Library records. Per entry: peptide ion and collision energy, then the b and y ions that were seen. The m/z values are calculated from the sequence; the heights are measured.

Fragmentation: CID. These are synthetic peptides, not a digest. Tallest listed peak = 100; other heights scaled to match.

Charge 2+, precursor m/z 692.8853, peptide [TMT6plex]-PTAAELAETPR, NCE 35
272.1717 11 y2
327.2230 1 b1
343.6952 2 y6++
373.2194 49 y3
428.2707 20 b2
499.3078 28 b3
502.2620 6 y4
529.7775 1 y10++
570.3448 34 b4
573.2991 13 y5
686.3832 32 y6
699.3875 45 b5
812.4716 38 b6
815.4258 20 y7
883.5087 41 b7
886.4629 32 y8
957.5000 21 y9
1012.5513 100 b8
1058.5476 15 y10
1113.5989 34 b9
1210.6517 7 b10

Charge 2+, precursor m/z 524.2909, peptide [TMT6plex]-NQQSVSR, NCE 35
175.1190 42 y1
262.1510 13 y2
288.6586 3 y5++
344.2131 57 b1
352.6879 6 y6++
361.2194 16 y3
448.2514 23 y4
472.2717 61 b2
576.3100 26 y5
600.3303 45 b3
687.3623 67 b4
704.3686 42 y6
786.4307 100 b5
873.4628 90 b6

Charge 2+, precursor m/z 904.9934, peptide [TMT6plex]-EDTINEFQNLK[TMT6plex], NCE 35
359.2128 20 b1
376.2757 44 y1
474.2397 100 b2
489.3598 22 y2
575.2874 45 b3
603.4027 37 y3
688.3715 39 b4
731.4613 31 y4
802.4144 46 b5
878.5297 70 y5
931.4570 64 b6
1007.5723 33 y6
1078.5254 35 b7
1121.6152 88 y7
1206.5840 33 b8
1234.6993 28 y8
1320.6270 34 b9
1335.7469 93 y9
1433.7109 46 b10
1450.7739 28 y10

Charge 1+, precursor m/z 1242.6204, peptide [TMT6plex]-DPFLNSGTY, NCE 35
345.1971 6 b1
427.1823 1 y4
442.2499 5 b2
541.2253 4 y5
589.3184 43 b3
654.3093 5 y6
702.4024 80 b4
801.3777 2 y7
816.4453 95 b5
898.4305 92 y8
903.4774 53 b6
960.4988 46 b7
1061.5465 100 b8

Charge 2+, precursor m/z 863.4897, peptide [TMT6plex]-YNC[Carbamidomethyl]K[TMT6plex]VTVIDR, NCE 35
393.2336 4 b1
403.2299 2 y3
502.2984 2 y4
507.2765 2 b2
603.3461 7 y5
610.3552 2 y8++
612.8442 11 b6++
662.3784 20 b7++
667.3071 13 b3
702.4145 4 y6
718.9204 15 b8++
776.4339 100 b9++
1024.5651 4 b4
1059.6724 4 y7
1123.6334 17 b5
1219.7030 7 y8
1224.6812 9 b6
1323.7495 13 b7
1333.7460 9 y9
1436.8336 7 b8
1551.8605 91 b9

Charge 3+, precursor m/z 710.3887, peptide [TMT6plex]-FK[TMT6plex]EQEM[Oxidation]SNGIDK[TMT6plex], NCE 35
376.2757 80 y1
377.2386 20 b1
432.2732 40 b3++
491.3027 40 y2
560.8238 40 b5++
634.3415 20 b6++
661.4082 40 y4
677.8575 20 b7++
763.3897 20 b9++
819.9317 40 b10++
877.4452 100 b11++

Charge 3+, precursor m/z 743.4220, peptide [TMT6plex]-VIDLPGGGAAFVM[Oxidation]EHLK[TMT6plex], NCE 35
313.7130 18 y3++
329.2386 18 b1
376.2757 91 y1
442.3227 9 b2
451.7520 18 y5++
489.3598 73 y2
501.2862 18 y6++
557.3496 100 b3
574.8204 18 y7++
610.3390 18 y8++
626.4187 64 y3
670.4337 73 b4
702.8790 9 y11++
731.3897 18 y12++
755.4613 27 y4
779.9161 64 y13++
824.5079 18 b6
836.4581 100 y14++
870.4531 64 b15++
893.9716 18 y15++
902.4967 36 y5
926.9951 73 b16++
938.5508 18 b8
950.5136 27 y16++
1001.5651 27 y6
1009.5880 18 b9
1080.6251 45 b10
1148.6335 9 y7
1227.6935 27 b11
1326.7620 18 b12

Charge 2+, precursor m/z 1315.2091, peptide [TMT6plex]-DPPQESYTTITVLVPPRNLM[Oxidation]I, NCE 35
667.3613 1 b4
759.4182 1 y6
792.4631 17 y14++
796.4039 3 b5
856.4709 21 y7
873.9948 100 y15++
883.4359 1 b6
955.5394 3 y8
982.0321 1 y17++
1046.4993 1 b7
1068.6234 6 y9
1119.6021 3 b18++
1143.1141 9 y20++
1147.5469 1 b8
1167.6918 2 y10
1176.1440 5 b19++
1248.5946 3 b9
1249.6617 4 b20++
1268.7395 5 y11
1361.6786 3 b10
1462.7263 2 b11
1561.7947 2 b12
1674.8788 5 b13
1773.9471 11 b14
1834.0143 1 y16

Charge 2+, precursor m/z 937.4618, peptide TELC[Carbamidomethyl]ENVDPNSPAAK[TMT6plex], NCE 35
344.1816 1 b3
376.2757 11 y1
447.3128 6 y2
504.2122 2 b4
518.3500 2 y3
615.4027 37 y4
633.2549 3 b5
685.8593 2 y11++
702.4348 15 y5
747.2978 4 b6
765.8746 7 y12++
816.4777 6 y6
822.4167 4 y13++
846.3662 26 b7
913.5305 100 y7
961.3931 22 b8
1028.5574 70 y8
1058.4459 1 b9
1127.6259 9 y9
1172.4888 4 b10
1241.6687 11 y10
1259.5209 10 b11
1370.7113 3 y11
1427.6107 2 b13
1498.6478 5 b14